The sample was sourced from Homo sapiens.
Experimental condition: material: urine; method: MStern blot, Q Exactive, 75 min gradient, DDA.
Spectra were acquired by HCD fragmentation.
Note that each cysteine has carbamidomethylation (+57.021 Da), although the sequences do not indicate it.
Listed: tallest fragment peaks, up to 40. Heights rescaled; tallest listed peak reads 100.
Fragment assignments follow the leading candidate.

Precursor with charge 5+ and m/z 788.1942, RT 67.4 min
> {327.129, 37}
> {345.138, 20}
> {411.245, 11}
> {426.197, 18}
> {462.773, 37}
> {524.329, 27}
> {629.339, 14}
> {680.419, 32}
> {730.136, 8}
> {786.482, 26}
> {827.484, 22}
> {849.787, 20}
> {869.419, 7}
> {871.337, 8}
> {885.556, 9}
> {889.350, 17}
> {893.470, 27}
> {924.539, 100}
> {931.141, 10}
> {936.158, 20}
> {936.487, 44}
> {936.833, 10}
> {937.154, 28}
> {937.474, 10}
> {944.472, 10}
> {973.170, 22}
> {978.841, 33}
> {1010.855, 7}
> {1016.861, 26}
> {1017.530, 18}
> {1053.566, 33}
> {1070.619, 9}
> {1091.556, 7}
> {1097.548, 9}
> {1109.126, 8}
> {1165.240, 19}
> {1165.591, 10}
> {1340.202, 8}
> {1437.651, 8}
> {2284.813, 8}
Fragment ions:
y(7): 786.482
y(8) +V: 885.556
y(10) +NA: 1070.619
y(20)(2+): 1109.126
y(25)(3+): 936.158
y(26)(3+) +Q: 978.841
y(29)(3+) +NEL: 1097.548
b(3) +DQT: 345.138
b(8): 889.350
b(3)-H2O: 327.129
b(4)-H2O: 426.197
b(8)-H2O: 871.337
y(25)(3+) isotope: 936.487
Proposed peptide: DQTVSDNELQEMSNQGSKYVNKEIQNAVNGVKQIK at M+1, 0.90
Formula: C164H271N49O61S
Theoretical neutral mass: 3934.9331 Da
Intensity explained: 32%
From protein: Clusterin (CLU, P10909)
Observed mass: 3935.935 Da (M+1 peak)
Order not shown by the fragments: D1-T3, V4-D6, N7-E8, E11-Q15, G16-Q25, N26-A27, N29-K35